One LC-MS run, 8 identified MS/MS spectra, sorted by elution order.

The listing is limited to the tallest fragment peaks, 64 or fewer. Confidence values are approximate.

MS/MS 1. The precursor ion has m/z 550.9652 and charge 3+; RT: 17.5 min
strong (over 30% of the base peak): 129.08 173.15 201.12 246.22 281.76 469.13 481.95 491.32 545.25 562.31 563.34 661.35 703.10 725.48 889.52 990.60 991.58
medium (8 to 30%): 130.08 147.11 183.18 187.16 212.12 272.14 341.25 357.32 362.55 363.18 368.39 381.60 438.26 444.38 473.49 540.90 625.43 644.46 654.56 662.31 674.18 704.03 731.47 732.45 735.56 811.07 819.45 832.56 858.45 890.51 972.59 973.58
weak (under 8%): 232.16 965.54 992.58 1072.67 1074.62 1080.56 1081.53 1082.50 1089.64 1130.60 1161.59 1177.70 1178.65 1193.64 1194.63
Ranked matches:
#1 HGPAQAVTGTSVTSPIK - near certain
Identified fragments: 129.08 is y1-H2O+ | 147.11 is y1+ | 246.22 is b5++ | 281.76 is b6++ | 357.32 is y3+ | 363.18 is b4+ | 381.60 is b8++ | 444.38 is y4+ | 491.32 is b5+ | 562.31 is b6+ | 563.34 is b6+ 13C | 644.46 is y6+ | 661.35 is b7+ | 662.31 is b7+ 13C | 731.47 is y7+ | 732.45 is y7+ 13C | 819.45 is b9+ | 832.56 is y8+ | 889.52 is y9+ | 890.51 is y9+ 13C | 972.59 is y10-H2O+ | 973.58 is y10-H2O+ 13C | 990.60 is y10+ | 991.58 is y10+ 13C | 1072.67 is y11-NH3+ | 1089.64 is y11+

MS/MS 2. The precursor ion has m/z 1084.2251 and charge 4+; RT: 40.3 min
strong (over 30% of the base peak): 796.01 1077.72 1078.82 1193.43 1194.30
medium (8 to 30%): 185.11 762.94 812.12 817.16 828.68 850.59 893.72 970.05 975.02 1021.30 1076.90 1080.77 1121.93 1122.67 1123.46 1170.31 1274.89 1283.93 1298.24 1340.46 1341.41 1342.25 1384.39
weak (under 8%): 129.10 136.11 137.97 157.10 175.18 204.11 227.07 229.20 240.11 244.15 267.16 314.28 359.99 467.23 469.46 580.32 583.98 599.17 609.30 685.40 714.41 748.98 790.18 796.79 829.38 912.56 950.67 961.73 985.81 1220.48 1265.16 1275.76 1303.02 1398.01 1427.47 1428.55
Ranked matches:
#1 ALEETEEDHEEDPMMYPEMELESEKENKEQSQPKPK - very likely
Identified fragments: 129.10 is y1-H2O+ | 136.11 is Imm-Y | 157.10 is a2+ | 185.11 is b2+ | 227.07 is y2-NH3+ | 244.15 is y2+ | 314.28 is b3+ | 469.46 is y4+ | 580.32 is y5-NH3+ | 762.94 is b13++ | 796.01 is y20+++ | 970.05 is y24+++ | 1193.43 is y20++ | 1274.89 is y21++ or b21++ | 1298.24 is y32+++ | 1340.46 is y22++ | 1427.47 is b12+ | 1428.55 is b12+ 13C

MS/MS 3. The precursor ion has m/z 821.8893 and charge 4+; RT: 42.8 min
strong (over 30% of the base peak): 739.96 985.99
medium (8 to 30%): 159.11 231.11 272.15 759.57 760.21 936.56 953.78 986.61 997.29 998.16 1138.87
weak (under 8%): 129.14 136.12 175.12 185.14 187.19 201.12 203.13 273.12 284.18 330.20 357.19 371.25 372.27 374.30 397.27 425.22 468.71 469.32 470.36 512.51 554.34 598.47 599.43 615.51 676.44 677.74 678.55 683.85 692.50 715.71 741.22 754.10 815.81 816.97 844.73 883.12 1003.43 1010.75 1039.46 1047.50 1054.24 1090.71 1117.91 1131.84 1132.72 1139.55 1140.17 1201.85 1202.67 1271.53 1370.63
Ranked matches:
#1 TEVPPDDEPAYCPRPVYQYKPYQSSQAR - very likely
Identified fragments: 136.12 is Imm-Y | 175.12 is y1+ | 203.13 is a2+ | 231.11 is b2+ | 330.20 is b3+ | 357.19 is y3-NH3+ | 676.44 is y6+ | 754.10 is b7+ | 759.57 is y12++ | 953.78 is y24+++ | 985.99 is y25+++ | 1047.50 is y9-NH3+ | 1201.85 is y20++

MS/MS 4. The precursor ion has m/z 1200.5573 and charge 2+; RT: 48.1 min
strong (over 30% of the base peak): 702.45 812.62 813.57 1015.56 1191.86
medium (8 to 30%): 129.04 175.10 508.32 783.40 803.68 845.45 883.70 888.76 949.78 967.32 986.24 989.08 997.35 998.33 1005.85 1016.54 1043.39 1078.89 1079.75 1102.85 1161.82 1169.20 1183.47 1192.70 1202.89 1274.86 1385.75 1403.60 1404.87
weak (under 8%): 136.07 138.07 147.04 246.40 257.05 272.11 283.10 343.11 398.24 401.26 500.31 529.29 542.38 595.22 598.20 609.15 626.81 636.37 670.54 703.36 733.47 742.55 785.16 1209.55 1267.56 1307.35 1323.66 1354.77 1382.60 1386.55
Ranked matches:
#1 ATFSSMSGLDSVSDSGEGRGSPLR - very likely
Identified fragments: 175.10 is y1+ | 529.29 is y5+ | 702.45 is y14++ | 742.55 is y7+ | 888.76 is y18++ | 997.35 is b10+ | 1015.56 is y10+ | 1016.54 is y10+ 13C | 1183.47 is b12+ | 1191.86 is precursor-H2O++ | 1385.75 is b14+ or y14-H2O+ | 1403.60 is y14+

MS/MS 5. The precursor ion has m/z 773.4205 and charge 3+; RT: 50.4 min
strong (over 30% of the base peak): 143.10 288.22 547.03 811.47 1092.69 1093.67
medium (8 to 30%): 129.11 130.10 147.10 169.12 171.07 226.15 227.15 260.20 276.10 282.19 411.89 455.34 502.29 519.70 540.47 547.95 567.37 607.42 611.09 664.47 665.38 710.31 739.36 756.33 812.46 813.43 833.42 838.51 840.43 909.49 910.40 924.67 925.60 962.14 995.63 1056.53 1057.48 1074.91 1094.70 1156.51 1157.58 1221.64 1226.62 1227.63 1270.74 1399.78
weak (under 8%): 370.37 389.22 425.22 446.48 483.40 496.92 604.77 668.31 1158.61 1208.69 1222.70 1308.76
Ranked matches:
#1 GIPKPESEATSEPALFGPHILK - near certain
Identified fragments: 129.11 is y1-H2O+ | 143.10 is a2+ | 147.10 is y1+ | 171.07 is b2+ | 260.20 is y2+ | 455.34 is b9++ | 540.47 is b11-H2O++ | 547.03 is y10++ | 604.77 is b12-H2O++ | 607.42 is y5+ | 664.47 is y6+ | 665.38 is y6+ 13C | 811.47 is y7+ | 812.46 is y7+ 13C | 838.51 is b8+ | 909.49 is b9+ | 910.40 is b9+ 13C | 924.67 is y8+ | 925.60 is y8+ 13C | 962.14 is y18++ | 995.63 is y9+ | 1074.91 is y20++ | 1092.69 is y10+ | 1093.67 is y10+ 13C | 1208.69 is b12-H2O+ | 1221.64 is y11+ | 1222.70 is y11+ 13C | 1226.62 is b12+ | 1227.63 is b12+ 13C | 1308.76 is y12+

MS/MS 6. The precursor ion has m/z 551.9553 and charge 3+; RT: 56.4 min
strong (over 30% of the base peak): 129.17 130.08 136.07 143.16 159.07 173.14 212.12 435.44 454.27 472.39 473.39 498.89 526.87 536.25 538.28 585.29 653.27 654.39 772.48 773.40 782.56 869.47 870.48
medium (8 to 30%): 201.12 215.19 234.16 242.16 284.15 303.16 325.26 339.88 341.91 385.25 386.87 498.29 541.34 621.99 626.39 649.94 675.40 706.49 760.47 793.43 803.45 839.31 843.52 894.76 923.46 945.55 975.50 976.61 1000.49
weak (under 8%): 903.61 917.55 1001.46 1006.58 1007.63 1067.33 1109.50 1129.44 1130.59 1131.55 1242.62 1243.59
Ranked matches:
#1 SIPNLEMPPASSPVSK - near certain
Identified fragments: 129.17 is y1-H2O+ | 173.14 is a2+ | 201.12 is b2+ | 234.16 is y2+ | 386.87 is y8++ | 435.44 is y9++ | 621.99 is y12++ | 626.39 is a6+ | 654.39 is b6+ | 675.40 is y7+ | 772.48 is y8+ | 773.40 is y8+ 13C | 869.47 is y9+ | 870.48 is y9+ 13C | 1000.49 is y10+ | 1001.46 is y10+ 13C | 1129.44 is y11+ | 1242.62 is y12+ | 1243.59 is y12+ 13C

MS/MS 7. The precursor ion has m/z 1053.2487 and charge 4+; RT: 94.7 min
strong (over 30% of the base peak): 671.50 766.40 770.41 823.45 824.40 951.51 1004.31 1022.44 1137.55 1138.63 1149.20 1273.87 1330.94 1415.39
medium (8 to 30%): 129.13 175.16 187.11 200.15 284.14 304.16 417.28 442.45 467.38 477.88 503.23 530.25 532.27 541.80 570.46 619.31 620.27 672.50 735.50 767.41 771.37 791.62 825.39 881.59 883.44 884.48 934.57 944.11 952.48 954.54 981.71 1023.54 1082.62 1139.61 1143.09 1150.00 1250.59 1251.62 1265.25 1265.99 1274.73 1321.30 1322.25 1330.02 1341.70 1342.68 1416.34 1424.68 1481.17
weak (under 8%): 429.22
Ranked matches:
#1 KMQDPAVLAQGQDSECEGLFHSSSISTLLDAQGFSDLER - near certain
Identified fragments: 175.16 is y1+ | 304.16 is y2+ | 417.28 is y3+ | 442.45 is b8++ | 477.88 is b9++ | 503.23 is b4+ | 532.27 is y4+ | 541.80 is b10++ | 570.46 is b11++ | 619.31 is y5+ | 620.27 is y5+ 13C | 671.50 is b6+ | 672.50 is b6+ 13C | 735.50 is b14++ | 766.40 is y6+ | 767.41 is y6+ 13C | 770.41 is b7+ | 771.37 is b7+ 13C | 823.45 is y7+ | 824.40 is y7+ 13C | 883.44 is b8+ | 884.48 is b8+ 13C | 951.51 is y8+ | 952.48 is y8+ 13C | 954.54 is b9+ | 1022.44 is y9+ | 1023.54 is y9+ 13C | 1082.62 is b10+ | 1137.55 is y10+ | 1138.63 is y10+ 13C | 1143.09 is b21++ | 1149.20 is b33+++ | 1250.59 is y11+ | 1251.62 is y11+ 13C | 1273.87 is b24++ | 1321.30 is b25-H2O++ | 1330.02 is b25++ | 1481.17 is b28++

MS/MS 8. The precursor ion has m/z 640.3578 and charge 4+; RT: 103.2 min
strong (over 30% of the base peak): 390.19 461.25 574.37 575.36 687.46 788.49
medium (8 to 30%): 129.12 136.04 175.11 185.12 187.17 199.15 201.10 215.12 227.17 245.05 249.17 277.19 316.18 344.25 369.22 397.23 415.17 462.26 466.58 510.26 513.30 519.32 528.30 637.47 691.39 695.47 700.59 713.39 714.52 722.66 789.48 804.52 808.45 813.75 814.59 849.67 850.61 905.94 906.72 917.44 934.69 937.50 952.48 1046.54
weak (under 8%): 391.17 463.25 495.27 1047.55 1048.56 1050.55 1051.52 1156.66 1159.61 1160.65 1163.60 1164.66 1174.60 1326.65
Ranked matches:
#1 EDAVLYLLEIPKGETVTILAQSR - near certain
Identified fragments: 136.04 is Imm-Y | 175.11 is y1+ | 227.17 is b2-H2O+ | 245.05 is b2+ | 316.18 is b3+ | 344.25 is y6++ | 390.19 is y3+ | 391.17 is y3+ 13C | 397.23 is b4-H2O+ | 415.17 is b4+ | 461.25 is y4+ | 462.26 is y4+ 13C | 510.26 is b5-H2O+ | 528.30 is b5+ | 574.37 is y5+ | 575.36 is y5+ 13C | 687.46 is y6+ | 691.39 is b6+ | 700.59 is y13++ | 788.49 is y7+ | 789.48 is y7+ 13C | 804.52 is b7+ | 917.44 is b8+ | 934.69 is y17++ | 1046.54 is b9+ | 1047.55 is b9+ 13C | 1156.66 is y11-H2O+ | 1159.61 is b10+ | 1160.65 is b10+ 13C | 1174.60 is y11+

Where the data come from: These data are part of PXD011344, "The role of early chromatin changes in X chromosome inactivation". Derived from Mus musculus. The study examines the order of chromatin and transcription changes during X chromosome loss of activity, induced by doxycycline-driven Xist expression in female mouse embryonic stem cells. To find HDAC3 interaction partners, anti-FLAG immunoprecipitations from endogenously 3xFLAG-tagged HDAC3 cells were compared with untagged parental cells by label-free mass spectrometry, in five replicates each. Sample conditions: strain: TX1072 female embryonic stem cell line or derived clone; material: embryonic stem cell nuclear extract; extract: anti-FLAG immunoprecipitation, on-bead digest. Proteins were proteolysed with trypsin. Fragmentation was carried out by HCD, with Orbitrap Fusion as the instrument. Fragment m/z values are accurate only to about 0.5.